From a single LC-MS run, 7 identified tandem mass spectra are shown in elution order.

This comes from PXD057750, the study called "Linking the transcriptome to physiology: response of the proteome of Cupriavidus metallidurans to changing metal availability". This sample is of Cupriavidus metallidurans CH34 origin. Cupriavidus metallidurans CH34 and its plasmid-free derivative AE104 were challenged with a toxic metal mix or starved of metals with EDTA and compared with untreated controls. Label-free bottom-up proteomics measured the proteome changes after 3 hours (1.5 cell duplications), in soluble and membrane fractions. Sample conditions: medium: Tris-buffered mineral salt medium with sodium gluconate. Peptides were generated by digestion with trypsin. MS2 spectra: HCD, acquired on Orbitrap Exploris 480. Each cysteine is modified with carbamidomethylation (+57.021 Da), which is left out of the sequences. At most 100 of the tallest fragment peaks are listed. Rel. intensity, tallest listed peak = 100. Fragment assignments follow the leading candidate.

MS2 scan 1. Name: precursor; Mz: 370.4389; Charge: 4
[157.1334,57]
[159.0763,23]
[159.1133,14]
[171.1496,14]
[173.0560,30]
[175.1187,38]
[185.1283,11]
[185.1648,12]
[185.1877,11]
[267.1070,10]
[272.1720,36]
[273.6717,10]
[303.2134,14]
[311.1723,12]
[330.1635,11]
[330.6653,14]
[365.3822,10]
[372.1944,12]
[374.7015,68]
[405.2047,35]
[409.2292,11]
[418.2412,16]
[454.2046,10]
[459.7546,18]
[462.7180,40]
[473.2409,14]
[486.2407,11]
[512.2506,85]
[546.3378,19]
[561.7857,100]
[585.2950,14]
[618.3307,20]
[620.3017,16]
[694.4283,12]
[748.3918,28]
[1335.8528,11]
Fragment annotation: y1 at 175.1187 | y2 at 272.1720 | y3 at 409.2292 | y6^2 at 405.2047 | y7^2 at 462.7180 | y8^2 at 512.2506 | y9^2 at 561.7857 | y10^2 at 618.3307 | b2 at 173.0560 | y7-17^2 at 454.2046 | internal-AI-28 at 157.1334 | internal-AI at 185.1283 | internal-EH at 267.1070
Top hit: GDAIVVDRDEHPR
Match confidence: very high, 99%
Other contenders: n/a

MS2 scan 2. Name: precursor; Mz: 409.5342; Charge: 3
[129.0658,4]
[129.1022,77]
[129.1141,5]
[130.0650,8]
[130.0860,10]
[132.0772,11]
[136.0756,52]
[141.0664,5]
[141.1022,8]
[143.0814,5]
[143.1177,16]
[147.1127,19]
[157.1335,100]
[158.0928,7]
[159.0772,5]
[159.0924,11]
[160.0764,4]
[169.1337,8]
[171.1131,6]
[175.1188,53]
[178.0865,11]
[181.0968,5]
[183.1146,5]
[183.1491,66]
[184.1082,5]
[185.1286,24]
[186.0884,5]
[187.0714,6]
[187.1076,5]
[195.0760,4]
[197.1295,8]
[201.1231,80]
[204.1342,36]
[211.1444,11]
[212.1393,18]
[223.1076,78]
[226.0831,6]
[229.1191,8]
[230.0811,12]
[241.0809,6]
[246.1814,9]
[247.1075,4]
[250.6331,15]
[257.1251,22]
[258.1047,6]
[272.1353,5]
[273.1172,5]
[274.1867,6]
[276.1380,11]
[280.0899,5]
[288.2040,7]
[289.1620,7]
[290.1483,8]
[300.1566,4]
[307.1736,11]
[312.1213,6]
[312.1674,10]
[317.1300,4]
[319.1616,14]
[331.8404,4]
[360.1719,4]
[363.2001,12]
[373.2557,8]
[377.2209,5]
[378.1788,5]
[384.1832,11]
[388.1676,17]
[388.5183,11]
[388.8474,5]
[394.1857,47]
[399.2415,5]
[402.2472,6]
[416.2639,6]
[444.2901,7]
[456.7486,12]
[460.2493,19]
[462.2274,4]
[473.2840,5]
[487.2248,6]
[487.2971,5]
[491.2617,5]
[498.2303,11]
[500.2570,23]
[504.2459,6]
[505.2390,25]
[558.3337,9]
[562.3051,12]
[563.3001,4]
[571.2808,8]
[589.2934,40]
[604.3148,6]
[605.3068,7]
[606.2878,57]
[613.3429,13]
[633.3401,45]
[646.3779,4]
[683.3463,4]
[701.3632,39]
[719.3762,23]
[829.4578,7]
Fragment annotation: y1 at 147.1127 | y2 at 204.1342 | y3 at 319.1616 | y4 at 505.2390 | y5 at 604.3148 | y6 at 701.3632 | y7 at 829.4578 | y1-18 at 129.1022 | y1-17 at 130.0860 | y2-17 at 187.1076 | y4-18 at 487.2248 | y6-18 at 683.3463 | a2 at 223.1076 | imm. Y at 136.0756 | imm. W at 159.0924
Top hit: SYM[Oxidation]KPVWDGK
Match confidence: very high, 99%
Other contenders: n/a

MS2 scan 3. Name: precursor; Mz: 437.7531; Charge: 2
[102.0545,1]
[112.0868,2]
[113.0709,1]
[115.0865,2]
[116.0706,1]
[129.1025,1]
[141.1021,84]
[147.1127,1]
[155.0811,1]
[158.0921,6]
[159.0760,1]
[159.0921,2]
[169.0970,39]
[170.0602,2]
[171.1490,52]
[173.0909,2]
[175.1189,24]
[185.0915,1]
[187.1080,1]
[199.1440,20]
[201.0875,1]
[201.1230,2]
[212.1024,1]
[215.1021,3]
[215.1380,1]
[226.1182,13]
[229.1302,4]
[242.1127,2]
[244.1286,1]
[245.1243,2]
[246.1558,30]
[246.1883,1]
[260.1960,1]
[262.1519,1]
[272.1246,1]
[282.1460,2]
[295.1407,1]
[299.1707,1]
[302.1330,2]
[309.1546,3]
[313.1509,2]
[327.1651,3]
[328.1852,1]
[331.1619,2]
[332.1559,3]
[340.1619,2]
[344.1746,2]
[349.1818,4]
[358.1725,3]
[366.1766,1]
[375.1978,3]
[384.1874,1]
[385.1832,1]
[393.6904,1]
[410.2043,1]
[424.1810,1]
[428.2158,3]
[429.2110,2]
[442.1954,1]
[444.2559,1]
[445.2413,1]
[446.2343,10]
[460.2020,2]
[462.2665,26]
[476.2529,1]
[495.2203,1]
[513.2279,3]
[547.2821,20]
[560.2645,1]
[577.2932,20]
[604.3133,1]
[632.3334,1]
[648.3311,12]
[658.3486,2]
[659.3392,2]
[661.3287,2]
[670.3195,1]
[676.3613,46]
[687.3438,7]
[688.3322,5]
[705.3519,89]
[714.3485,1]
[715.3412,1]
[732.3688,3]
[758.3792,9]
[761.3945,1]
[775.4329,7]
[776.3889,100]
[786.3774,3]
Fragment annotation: y1 at 175.1189 | y2 at 262.1519 | y3 at 349.1818 | y4 at 462.2665 | y5 at 577.2932 | y6 at 676.3613 | y7 at 775.4329 | b2 at 199.1440 | y1-17 at 158.0921 | y2-17 at 245.1243 | y3-17 at 332.1559 | y4-18 at 444.2559 | y4-17 at 445.2413 | y5-17 at 560.2645 | y6-18 at 658.3486 | y6-17 at 659.3392 | a2 at 171.1490 | internal-VDL at 328.1852 | imm. R-17 at 112.0868
Top hit: VVVDLSSR
Match confidence: very high, 99%
Other contenders: n/a

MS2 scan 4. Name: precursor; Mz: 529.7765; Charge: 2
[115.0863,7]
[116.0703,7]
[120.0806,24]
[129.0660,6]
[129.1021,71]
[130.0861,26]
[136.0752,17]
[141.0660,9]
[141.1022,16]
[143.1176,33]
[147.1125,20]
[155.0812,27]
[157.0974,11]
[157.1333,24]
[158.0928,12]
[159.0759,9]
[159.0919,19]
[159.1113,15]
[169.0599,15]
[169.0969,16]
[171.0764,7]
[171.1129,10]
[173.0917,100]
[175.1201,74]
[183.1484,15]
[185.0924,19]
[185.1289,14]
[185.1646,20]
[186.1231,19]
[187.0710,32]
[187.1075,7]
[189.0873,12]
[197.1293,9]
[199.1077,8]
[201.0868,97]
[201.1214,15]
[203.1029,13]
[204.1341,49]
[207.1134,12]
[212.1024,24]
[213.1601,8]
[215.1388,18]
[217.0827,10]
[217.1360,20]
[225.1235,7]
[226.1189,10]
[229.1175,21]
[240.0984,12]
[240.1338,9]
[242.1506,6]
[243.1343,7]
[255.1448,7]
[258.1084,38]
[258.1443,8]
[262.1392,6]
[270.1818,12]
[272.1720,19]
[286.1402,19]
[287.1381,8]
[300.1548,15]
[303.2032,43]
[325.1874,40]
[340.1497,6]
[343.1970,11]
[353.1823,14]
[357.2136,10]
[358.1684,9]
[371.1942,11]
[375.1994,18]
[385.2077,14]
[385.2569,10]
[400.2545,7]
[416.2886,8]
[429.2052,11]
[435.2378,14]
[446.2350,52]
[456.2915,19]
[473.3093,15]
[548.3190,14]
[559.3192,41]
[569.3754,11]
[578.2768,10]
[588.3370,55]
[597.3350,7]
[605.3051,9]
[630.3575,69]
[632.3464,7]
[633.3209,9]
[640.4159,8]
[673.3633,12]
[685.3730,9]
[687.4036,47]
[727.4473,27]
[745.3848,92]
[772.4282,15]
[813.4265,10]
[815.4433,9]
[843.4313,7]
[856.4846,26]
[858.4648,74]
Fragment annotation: y1 at 175.1201 | y3 at 375.1994 | y4 at 446.2350 | y5 at 559.3192 | y6 at 630.3575 | y7 at 745.3848 | y8 at 858.4648 | b2 at 201.0868 | y1-17 at 158.0928 | y2-17 at 287.1381 | y3-17 at 358.1684 | a2 at 173.0917 | internal-LDA at 300.1548 | internal-DALA at 371.1942 | internal-LAAE at 385.2077
Top hit: AELDALAAER
Match confidence: very high, 99%
Other contenders: n/a

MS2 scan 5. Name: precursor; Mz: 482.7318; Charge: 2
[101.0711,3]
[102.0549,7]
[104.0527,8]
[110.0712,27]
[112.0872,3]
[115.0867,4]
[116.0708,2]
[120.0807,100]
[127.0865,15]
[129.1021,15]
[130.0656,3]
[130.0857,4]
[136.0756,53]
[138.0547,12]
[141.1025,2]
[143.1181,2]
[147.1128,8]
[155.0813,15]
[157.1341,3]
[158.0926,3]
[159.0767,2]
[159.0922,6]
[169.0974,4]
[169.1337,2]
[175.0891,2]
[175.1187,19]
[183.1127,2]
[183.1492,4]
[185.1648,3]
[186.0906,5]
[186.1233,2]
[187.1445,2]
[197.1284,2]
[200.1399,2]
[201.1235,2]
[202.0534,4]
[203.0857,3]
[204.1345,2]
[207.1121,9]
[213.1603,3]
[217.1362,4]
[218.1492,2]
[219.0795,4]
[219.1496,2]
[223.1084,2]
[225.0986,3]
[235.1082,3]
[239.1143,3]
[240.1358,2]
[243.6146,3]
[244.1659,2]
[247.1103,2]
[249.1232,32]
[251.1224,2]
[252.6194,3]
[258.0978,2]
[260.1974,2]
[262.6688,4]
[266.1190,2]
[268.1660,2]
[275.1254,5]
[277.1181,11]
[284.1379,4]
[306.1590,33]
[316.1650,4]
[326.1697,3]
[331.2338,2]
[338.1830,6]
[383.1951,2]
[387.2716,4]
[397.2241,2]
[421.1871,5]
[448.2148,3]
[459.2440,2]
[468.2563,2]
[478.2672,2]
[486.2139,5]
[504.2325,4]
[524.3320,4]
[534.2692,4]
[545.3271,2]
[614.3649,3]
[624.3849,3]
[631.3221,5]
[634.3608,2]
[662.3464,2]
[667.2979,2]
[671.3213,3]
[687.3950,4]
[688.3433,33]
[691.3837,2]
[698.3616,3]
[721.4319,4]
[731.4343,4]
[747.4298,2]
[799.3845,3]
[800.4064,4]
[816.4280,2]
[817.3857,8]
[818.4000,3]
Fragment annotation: y1 at 175.1187 | y2 at 306.1590 | y3 at 421.1871 | y4 at 534.2692 | y5 at 631.3221 | y5^2 at 316.1650 | y6 at 688.3433 | y7 at 817.3857 | b2 at 277.1181 | y1-17 at 158.0926 | y6-17 at 671.3213 | a2 at 249.1232 | internal-GP-28 at 127.0865 | internal-GP at 155.0813 | internal-GPL at 268.1660 | internal-PLD at 326.1697 | internal-GPLD at 383.1951 | imm. E at 102.0549 | imm. M at 104.0527 | imm. R-17 at 112.0872 | imm. F at 120.0807
Top hit: FEGPLDMR
Match confidence: very high, 99%
Other contenders: n/a

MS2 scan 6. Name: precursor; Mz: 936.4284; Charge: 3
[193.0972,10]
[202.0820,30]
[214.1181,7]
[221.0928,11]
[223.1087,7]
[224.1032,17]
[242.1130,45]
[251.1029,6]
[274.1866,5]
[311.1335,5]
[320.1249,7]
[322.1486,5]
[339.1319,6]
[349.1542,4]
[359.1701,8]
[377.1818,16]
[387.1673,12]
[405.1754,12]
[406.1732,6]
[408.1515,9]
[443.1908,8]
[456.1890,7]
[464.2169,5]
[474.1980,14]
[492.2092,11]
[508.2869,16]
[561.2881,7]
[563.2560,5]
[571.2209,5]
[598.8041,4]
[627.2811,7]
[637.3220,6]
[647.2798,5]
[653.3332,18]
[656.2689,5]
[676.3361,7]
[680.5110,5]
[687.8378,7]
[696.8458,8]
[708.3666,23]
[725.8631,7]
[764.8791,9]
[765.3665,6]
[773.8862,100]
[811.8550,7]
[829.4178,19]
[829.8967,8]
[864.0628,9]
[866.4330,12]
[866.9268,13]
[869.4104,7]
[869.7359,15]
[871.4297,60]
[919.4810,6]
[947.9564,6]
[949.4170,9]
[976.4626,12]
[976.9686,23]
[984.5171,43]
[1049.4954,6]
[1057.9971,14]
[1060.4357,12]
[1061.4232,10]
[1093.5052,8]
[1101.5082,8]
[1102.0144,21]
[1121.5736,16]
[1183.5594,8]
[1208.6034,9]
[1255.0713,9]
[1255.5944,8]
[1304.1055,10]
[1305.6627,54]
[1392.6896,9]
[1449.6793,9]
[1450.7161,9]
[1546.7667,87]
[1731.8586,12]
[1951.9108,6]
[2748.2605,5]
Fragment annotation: y2 at 274.1866 | y4 at 508.2869 | y5 at 637.3220 | y6 at 708.3666 | y7 at 871.4297 | y8 at 984.5171 | y9 at 1121.5736 | y9^2 at 561.2881 | y10 at 1208.6034 | y11 at 1305.6627 | y11^2 at 653.3332 | y12 at 1392.6896 | y12^2 at 696.8458 | y14 at 1546.7667 | y14^2 at 773.8862 | y16 at 1731.8586 | y16^2 at 866.4330 | y17^2 at 947.9564 | y18 at 1951.9108 | y18^2 at 976.4626 | y19^2 at 1057.9971 | y20^2 at 1101.5082 | y23^2 at 1255.0713 | b2 at 202.0820 | b5 at 443.1908 | y12-18^2 at 687.8378 | y14-18^2 at 764.8791 | y14-17^2 at 765.3665 | y19-17^2 at 1049.4954 | b4-17 at 339.1319 | internal-YG-28 at 193.0972 | internal-YG at 221.0928 | internal-SY-28 at 223.1087 | internal-PGS-18 at 224.1032 | internal-PGS at 242.1130 | internal-SY at 251.1029 | internal-PSH at 322.1486 | internal-PGSY at 405.1754 | internal-GYGQ at 406.1732 | internal-PGSYS at 492.2092 | internal-PGSPSH at 563.2560 | y18^2 M+1 at 976.9686
Top hit: SNPGSYSYGYGQPGSPSHLYAEYAVR
Match confidence: very high, 99%
Other contenders: n/a

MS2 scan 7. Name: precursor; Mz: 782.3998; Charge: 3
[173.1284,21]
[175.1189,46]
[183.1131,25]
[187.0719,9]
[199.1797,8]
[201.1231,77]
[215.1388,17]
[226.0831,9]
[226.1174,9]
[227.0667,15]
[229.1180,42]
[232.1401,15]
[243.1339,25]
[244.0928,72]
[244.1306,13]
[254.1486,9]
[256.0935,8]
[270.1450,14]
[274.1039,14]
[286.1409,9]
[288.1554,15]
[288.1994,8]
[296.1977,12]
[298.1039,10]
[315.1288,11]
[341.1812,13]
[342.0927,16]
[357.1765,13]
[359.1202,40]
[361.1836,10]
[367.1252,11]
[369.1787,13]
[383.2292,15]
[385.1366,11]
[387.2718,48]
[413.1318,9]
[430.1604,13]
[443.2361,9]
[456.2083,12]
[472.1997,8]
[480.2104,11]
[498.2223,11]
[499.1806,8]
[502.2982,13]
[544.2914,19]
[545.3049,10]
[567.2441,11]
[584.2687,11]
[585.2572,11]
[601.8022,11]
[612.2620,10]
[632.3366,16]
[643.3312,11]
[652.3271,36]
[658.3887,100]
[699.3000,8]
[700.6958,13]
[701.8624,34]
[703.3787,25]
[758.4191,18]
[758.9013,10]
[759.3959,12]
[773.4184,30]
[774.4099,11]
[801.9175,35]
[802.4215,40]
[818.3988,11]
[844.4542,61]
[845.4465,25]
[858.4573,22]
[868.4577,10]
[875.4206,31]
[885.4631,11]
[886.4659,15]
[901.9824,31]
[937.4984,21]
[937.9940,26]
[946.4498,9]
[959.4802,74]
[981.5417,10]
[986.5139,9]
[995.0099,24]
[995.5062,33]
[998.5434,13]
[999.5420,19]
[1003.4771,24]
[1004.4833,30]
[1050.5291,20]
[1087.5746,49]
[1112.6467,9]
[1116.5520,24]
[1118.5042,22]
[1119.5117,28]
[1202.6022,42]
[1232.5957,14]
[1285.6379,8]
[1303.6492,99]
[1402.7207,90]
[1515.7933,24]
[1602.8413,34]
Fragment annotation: y1 at 175.1189 | y2 at 288.1994 | y3 at 387.2718 | y4 at 502.2982 | y6 at 658.3887 | y7 at 773.4184 | y8 at 844.4542 | y9 at 959.4802 | y10 at 1087.5746 | y10^2 at 544.2914 | y11 at 1202.6022 | y11^2 at 601.8022 | y12 at 1303.6492 | y12^2 at 652.3271 | y13 at 1402.7207 | y13^2 at 701.8624 | y14 at 1515.7933 | y15 at 1602.8413 | y15^2 at 801.9175 | y16^2 at 858.4573 | y17^2 at 901.9824 | y18^2 at 937.4984 | y19^2 at 995.0099 | y21^2 at 1116.5520 | b2 at 229.1180 | b3 at 357.1765 | b4 at 472.1997 | y12-18 at 1285.6379 | y20-17^2 at 1050.5291 | b6-18 at 612.2620 | a2 at 201.1231 | internal-DA at 187.0719 | internal-DQ at 244.0928 | internal-DK at 244.1306 | internal-DAS-18 at 256.0935 | internal-SLS-18 at 270.1450 | internal-DAS at 274.1039 | internal-SLS at 288.1554 | internal-QDA at 315.1288 | internal-DQD at 359.1202 | internal-DQDA at 430.1604 | y15^2 M+1 at 802.4215 | y18^2 M+1 at 937.9940 | y19^2 M+1 at 995.5062
Top hit: IDQDASLSIVTDKDADGVDVIR
Match confidence: very high, 99%
Other contenders: n/a
Likely co-fragmented peptide: IEIGKENTIIIDGAGDASAIEGR (3+, m/z 781.41): y2 at 232.1401 | b2 at 243.1339 | y3 at 361.1836 | y5 at 545.3049 | y6 at 632.3366 | y7 at 703.3787 | y8 at 818.3988 | y9 at 875.4206 | b8 at 885.4631 | y11 at 1003.4771 | y12 at 1118.5042